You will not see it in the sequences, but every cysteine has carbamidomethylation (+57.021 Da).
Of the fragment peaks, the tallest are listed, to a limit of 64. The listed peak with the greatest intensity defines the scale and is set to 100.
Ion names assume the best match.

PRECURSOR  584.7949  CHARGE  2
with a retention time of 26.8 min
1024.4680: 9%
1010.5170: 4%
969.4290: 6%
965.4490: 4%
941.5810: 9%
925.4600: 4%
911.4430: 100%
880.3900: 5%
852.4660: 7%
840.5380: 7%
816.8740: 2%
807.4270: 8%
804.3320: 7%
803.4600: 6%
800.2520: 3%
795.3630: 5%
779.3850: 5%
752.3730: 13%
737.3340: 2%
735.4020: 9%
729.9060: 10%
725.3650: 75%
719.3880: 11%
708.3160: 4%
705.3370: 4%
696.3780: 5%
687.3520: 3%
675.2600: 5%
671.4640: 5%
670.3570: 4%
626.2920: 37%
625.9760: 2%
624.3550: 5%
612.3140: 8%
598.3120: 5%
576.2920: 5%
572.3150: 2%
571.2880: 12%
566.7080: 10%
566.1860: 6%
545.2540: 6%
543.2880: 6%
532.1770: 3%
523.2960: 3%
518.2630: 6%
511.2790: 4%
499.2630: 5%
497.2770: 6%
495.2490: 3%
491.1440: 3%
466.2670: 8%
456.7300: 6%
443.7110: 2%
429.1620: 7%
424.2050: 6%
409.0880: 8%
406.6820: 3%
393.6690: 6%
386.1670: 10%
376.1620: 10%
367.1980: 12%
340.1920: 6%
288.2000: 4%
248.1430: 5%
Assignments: y_3 +YGK (367.1980), y_4 +V (466.2670), y_5 +C (626.2920), y_6 +V (725.3650), y_7 +W (911.4430), y_8 +V (1010.5170), b_5 (543.2880), b_8 +CVY (965.4490), parent-NH3++ (576.2920), VWVC internal (545.2540)
Likeliest peptide: TGVWVCVYGK
Certainty: firm, 99%
Alternative assignments: -
Modified residues: only the fixed ones; Molecular formula: C54H81N13O14S; Share of listed intensity explained: 45%; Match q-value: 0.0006; Source protein: Uncharacterized protein (L914_09317, W2IYM6); Organism: Phytophthora nicotianae; Stretches of unproven order: T1-G2, G9-K10

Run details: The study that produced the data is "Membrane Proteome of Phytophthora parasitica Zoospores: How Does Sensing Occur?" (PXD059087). Organism(s): Phytophthora nicotianae. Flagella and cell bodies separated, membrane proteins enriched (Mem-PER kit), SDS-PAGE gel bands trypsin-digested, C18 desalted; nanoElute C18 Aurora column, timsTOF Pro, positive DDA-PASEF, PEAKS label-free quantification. The enzyme used for digestion was trypsin. The data come from timsTOF Pro.